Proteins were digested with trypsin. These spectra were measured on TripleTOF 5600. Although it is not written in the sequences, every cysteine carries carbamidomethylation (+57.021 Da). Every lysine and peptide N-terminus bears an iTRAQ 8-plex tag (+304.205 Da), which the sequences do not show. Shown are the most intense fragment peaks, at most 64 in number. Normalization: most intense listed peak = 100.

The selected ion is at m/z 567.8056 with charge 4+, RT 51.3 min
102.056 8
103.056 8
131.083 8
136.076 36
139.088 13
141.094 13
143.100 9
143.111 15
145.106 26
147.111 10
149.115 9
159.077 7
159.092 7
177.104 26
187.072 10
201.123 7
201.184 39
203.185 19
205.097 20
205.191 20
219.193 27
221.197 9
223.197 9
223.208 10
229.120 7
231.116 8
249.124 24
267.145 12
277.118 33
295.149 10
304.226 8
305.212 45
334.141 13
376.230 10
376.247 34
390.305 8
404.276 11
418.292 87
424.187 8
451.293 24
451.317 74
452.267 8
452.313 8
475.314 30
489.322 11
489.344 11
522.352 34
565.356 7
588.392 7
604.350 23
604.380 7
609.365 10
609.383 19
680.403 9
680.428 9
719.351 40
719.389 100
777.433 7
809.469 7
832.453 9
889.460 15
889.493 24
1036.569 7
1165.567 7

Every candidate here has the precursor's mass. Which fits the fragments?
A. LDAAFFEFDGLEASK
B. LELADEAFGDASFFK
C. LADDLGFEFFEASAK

Final answer: C, LADDLGFEFFEASAK.

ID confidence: almost certain
Peak annotations: 102.056: immonium E, 305.212: whole tag, 334.141: int(GFE), 390.305: a1, 418.292: b1, 424.187: int(FEF), 451.317: y1, 522.352: y2, 604.350: b3, 609.383: y3, 680.428: y4, 719.389: b4, 809.469: y5, 889.493: b6, 1036.569: b7